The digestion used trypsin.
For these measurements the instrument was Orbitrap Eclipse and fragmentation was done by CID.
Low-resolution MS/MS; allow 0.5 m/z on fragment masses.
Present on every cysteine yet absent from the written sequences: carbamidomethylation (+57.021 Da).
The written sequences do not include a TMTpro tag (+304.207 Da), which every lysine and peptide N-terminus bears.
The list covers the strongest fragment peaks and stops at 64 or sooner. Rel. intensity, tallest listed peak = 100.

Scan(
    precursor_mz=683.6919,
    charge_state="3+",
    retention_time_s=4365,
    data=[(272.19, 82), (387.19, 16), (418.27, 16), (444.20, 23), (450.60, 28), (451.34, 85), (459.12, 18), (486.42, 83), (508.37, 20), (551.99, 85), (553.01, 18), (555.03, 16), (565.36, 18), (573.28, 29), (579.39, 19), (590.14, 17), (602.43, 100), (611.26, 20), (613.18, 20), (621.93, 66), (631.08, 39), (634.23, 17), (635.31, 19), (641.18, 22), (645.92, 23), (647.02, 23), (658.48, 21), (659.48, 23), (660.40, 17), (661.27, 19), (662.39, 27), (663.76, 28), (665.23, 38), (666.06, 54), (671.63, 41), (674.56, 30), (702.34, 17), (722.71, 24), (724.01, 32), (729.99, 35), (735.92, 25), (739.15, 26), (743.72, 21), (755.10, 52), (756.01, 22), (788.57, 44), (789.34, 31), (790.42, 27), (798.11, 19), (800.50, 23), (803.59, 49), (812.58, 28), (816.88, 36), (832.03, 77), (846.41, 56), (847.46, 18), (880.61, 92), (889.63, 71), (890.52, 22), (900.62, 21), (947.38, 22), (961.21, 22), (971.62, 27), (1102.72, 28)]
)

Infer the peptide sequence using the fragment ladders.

For precursor m/z 683.6919 and charge 3+: neutral mass 2048.054 Da.

Reading the y ions from the C-terminus, with water plus a proton (19.018) as the start:
y2 272.19: +253.17 = a mass that would fit P + R
y3 387.19: +115.00 = D
y4 444.20: +57.01 = G
y5 573.28: +129.08 = E
y6 702.34: +129.06 = E
y7 789.34: +87.00 = S
y8 846.41: +57.07 = G
y9 947.38: +100.97 = T
Remainder from the last y ion to MH+: 1101.68 = an unread stretch

b series, reading in from the N-terminus, initial value a proton (1.007):
b1 418.27: +417.26 = L/I with the terminal +304.21
b3 659.48: +241.21 = a mass that would fit L/I + Q
b5 900.62: +241.14 = a mass that would fit L/I + Q
b6 971.62: +71.00 = A
b7 1102.72: +131.10 = M

From these steps alone: L(241.21 Da)(241.14 Da)AMTGSEEGD(253.17 Da). Leu and Ile weigh the same, so both are written L.

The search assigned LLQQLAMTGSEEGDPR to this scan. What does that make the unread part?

Gap 241.21 -> LQ (241.143)
Gap 241.14 -> QL (241.143)
Gap 253.17 -> PR (253.154)
Its calculated mass is 2048.053 Da, and the precursor gives 2048.054.

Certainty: firm, 99%
Ion assignments:
mz,ion
272.19,y(2)+
387.19,y(3)+
444.20,y(4)+
573.28,y(5)+
702.34,y(6)+
789.34,y(7)+
846.41,y(8)+
947.38,y(9)+
816.88,y(15)++
418.27,b(1)+
659.48,b(3)+
900.62,b(5)+
971.62,b(6)+
1102.72,b(7)+
602.43,b(8)++
631.08,b(9)++
674.56,b(10)++
739.15,b(11)++
803.59,b(12)++
832.03,b(13)++
889.63,b(14)++
621.93,b(9)-H2O++
729.99,b(11)-H2O++
880.61,b(14)-H2O++
847.46,y(8)+ 13C